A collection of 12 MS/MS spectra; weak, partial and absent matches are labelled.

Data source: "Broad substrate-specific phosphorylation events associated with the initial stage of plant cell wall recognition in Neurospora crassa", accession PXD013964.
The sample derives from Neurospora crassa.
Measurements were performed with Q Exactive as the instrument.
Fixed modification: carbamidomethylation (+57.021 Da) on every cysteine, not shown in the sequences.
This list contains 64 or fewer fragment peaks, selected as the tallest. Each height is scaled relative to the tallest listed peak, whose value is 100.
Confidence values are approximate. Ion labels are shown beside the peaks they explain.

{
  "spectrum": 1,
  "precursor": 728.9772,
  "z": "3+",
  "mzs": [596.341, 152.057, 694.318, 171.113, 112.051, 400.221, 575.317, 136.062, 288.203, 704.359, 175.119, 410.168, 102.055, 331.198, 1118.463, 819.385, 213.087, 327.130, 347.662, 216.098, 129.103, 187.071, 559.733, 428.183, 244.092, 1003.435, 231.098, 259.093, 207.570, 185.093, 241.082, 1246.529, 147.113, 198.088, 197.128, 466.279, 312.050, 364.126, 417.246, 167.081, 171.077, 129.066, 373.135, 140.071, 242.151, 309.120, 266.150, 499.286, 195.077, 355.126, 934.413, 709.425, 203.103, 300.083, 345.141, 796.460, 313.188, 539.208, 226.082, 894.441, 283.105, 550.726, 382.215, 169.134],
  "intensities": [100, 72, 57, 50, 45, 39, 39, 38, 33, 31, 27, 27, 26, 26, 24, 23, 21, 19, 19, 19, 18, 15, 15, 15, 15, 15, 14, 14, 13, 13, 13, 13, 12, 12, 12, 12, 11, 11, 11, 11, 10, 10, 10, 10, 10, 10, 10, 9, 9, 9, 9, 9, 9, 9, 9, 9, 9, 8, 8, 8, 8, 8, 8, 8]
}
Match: unassigned

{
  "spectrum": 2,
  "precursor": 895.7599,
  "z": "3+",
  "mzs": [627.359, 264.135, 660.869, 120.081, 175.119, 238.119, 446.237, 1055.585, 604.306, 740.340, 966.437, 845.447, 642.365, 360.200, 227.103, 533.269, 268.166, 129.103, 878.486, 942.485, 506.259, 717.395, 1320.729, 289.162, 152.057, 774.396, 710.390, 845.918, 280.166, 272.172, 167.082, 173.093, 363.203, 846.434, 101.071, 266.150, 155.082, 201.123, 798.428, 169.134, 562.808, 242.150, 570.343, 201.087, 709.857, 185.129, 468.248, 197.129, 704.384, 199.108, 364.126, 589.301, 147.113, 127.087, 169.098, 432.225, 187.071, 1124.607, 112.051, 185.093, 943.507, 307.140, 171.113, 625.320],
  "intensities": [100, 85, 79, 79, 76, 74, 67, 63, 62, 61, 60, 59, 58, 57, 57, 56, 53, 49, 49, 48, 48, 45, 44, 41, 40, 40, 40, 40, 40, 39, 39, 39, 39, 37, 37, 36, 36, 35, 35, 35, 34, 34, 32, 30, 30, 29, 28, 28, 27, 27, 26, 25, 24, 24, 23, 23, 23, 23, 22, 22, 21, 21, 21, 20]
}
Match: not identified

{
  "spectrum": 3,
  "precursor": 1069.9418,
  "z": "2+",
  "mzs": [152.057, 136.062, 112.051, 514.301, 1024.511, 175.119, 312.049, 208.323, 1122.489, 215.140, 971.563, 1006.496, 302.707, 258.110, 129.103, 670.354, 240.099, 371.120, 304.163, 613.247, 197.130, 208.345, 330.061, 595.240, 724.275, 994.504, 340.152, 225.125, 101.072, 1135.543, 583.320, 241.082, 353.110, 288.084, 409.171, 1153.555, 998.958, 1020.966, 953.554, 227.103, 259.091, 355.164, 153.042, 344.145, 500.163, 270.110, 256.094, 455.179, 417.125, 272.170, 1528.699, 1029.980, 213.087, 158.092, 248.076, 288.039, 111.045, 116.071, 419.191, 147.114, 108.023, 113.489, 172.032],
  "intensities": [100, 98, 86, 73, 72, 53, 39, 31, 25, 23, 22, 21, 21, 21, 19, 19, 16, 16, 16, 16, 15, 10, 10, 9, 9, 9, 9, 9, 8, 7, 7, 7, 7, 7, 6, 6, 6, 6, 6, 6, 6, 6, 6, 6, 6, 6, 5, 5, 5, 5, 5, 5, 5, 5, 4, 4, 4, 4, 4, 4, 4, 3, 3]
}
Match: not identified

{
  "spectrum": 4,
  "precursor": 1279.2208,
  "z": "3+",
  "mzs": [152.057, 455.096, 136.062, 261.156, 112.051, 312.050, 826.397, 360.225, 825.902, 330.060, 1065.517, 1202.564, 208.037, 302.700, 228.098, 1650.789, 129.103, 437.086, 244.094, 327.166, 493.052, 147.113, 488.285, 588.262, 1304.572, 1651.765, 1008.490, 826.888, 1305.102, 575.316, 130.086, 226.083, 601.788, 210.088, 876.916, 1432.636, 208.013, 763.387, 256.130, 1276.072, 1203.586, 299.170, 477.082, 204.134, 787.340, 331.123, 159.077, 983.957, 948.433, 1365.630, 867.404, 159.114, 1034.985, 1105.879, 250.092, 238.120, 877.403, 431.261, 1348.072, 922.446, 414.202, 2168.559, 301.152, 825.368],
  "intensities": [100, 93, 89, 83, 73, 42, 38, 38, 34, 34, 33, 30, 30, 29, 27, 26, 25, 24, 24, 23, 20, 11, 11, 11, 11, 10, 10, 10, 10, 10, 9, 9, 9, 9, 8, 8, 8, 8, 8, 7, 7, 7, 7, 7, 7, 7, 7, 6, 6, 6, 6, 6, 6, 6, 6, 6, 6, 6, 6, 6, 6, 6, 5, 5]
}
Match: no reliable match

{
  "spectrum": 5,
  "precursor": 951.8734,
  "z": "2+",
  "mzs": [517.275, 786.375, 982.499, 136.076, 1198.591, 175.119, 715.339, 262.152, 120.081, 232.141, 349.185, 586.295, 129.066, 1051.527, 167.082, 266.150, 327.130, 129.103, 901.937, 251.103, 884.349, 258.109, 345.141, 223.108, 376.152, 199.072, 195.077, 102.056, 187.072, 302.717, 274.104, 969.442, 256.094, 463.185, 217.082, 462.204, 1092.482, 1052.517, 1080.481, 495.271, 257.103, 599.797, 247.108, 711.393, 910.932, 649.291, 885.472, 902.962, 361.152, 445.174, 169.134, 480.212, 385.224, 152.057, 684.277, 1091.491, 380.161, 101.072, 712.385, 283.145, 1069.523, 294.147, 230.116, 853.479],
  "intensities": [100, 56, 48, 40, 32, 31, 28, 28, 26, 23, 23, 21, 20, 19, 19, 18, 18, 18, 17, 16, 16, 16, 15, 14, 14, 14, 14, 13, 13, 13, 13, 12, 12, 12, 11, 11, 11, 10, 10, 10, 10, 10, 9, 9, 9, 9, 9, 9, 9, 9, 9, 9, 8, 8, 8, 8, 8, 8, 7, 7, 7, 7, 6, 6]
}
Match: no peptide assigned

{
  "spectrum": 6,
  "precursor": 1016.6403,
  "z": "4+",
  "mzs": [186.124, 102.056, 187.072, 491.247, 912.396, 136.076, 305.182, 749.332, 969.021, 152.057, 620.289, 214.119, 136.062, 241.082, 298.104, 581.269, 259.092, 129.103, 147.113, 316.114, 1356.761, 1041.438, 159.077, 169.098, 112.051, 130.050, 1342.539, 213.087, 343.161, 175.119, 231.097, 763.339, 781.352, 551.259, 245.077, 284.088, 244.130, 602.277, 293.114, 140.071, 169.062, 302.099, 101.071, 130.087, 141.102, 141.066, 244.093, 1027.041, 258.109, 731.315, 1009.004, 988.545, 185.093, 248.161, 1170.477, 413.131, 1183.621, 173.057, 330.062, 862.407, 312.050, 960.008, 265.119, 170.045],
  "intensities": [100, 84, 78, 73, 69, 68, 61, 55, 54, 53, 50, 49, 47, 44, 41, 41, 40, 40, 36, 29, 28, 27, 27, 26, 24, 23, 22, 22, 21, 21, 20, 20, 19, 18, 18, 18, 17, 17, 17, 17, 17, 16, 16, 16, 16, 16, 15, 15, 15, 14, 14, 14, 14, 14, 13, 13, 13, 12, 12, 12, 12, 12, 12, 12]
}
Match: no peptide assigned

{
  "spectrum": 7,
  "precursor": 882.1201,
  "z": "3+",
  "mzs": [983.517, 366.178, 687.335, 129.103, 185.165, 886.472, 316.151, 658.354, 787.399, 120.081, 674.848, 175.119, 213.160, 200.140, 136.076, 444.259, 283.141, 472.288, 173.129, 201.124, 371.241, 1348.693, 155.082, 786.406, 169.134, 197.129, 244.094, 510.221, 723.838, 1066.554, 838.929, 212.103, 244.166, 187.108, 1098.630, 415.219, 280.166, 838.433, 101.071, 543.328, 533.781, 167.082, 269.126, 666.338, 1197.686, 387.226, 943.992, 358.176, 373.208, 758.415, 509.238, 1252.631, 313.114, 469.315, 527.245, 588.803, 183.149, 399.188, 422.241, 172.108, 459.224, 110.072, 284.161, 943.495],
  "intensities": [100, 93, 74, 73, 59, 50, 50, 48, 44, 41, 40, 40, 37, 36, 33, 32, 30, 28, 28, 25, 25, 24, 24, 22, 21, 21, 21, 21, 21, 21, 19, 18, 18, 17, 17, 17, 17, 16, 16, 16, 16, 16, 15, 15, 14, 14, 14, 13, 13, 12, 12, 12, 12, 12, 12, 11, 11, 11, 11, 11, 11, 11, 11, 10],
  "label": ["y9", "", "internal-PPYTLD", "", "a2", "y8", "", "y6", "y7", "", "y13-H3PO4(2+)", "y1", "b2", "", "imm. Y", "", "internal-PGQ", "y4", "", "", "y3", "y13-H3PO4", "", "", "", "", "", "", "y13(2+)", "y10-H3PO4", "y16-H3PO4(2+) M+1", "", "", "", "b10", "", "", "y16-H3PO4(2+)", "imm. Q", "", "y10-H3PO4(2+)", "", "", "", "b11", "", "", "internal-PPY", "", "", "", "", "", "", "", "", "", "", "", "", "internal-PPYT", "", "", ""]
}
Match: LVAKPPYTLDVPGQT[+79.9663]PVEGETPVR picked at isotope +1
Probability correct: 0.99

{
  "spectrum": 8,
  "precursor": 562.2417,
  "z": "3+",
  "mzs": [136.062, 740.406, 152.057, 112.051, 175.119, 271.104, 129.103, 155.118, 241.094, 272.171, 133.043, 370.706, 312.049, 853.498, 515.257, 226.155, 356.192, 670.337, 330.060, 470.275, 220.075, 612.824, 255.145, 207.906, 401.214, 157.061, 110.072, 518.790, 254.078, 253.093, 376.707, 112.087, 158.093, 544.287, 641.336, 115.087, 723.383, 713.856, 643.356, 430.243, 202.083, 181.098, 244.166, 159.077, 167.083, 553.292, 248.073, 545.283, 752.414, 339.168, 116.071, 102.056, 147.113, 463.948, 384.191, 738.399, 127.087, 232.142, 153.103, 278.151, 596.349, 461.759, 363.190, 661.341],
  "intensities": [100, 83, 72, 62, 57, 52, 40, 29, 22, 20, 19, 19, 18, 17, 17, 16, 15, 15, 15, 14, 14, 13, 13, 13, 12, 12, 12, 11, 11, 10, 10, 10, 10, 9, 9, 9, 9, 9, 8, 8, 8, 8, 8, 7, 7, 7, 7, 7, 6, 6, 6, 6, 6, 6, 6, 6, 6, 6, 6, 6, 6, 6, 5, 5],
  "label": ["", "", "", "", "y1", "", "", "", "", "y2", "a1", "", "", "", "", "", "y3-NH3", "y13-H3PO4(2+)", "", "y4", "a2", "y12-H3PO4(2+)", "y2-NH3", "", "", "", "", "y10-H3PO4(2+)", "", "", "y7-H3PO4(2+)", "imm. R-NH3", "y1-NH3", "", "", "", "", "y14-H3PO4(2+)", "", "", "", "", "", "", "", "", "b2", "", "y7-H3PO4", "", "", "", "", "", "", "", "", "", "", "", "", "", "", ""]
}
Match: CSDTSGLNRGS[+79.9663]PTPR
Probability correct: 0.95

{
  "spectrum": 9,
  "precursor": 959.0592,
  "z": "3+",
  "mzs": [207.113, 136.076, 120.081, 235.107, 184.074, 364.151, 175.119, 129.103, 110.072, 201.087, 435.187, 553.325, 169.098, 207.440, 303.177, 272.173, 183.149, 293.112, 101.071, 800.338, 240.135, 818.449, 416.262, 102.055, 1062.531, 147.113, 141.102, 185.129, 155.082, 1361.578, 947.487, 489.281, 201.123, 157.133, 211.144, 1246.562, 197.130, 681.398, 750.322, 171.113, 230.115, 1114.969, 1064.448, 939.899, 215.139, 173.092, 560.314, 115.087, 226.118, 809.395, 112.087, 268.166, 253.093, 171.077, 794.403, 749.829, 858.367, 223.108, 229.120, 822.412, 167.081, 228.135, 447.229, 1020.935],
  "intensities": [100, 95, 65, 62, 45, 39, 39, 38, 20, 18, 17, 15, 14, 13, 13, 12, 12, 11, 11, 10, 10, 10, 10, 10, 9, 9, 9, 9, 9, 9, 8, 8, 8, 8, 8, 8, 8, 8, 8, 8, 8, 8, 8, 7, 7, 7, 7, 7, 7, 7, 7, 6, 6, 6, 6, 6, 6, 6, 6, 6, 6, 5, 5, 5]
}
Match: not identified

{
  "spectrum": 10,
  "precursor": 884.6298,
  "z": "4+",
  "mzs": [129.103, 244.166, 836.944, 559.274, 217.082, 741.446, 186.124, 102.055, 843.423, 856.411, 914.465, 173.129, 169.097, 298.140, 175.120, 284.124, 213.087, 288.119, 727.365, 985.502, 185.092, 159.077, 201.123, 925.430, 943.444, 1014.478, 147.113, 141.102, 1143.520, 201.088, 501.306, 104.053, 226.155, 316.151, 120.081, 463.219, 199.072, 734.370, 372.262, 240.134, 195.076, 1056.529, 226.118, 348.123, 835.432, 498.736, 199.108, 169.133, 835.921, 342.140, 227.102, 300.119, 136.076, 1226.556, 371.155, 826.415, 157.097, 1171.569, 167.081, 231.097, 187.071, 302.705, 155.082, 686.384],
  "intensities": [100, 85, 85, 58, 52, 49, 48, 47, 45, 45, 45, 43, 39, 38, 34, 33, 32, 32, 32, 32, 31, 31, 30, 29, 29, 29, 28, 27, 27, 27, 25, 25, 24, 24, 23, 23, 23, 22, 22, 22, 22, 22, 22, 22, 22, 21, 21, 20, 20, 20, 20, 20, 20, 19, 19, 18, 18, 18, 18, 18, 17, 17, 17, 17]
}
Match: no peptide assigned

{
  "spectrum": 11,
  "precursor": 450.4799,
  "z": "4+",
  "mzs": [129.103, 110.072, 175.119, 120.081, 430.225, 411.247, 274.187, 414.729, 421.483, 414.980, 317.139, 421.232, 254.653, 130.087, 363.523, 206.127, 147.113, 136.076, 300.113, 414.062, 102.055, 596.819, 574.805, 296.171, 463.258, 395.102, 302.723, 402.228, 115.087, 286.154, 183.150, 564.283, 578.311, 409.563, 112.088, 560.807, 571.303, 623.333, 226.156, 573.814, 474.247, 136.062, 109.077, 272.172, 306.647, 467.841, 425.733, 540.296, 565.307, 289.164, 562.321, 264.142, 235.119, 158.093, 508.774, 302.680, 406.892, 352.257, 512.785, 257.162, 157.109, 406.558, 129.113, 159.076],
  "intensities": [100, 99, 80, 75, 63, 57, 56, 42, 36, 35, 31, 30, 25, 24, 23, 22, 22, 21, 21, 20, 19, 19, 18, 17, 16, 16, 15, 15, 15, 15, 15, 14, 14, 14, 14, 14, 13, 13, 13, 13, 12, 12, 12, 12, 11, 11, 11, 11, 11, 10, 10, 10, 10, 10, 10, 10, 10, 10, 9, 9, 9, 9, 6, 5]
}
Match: no confident match

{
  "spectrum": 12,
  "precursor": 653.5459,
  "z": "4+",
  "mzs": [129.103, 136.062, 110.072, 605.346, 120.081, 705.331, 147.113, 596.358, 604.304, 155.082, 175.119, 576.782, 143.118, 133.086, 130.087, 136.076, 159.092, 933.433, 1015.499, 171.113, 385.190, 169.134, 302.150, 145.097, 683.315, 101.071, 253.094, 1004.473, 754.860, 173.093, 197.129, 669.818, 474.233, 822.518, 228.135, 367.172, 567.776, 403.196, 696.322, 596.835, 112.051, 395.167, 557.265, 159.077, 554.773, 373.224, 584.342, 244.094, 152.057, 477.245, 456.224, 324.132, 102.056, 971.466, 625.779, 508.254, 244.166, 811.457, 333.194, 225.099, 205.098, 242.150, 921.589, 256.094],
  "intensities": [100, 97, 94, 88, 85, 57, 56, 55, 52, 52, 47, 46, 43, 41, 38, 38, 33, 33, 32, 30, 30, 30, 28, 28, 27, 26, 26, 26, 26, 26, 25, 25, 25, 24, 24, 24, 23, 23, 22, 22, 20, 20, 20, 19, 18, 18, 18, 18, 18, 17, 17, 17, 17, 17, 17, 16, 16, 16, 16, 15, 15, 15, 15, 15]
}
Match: unassigned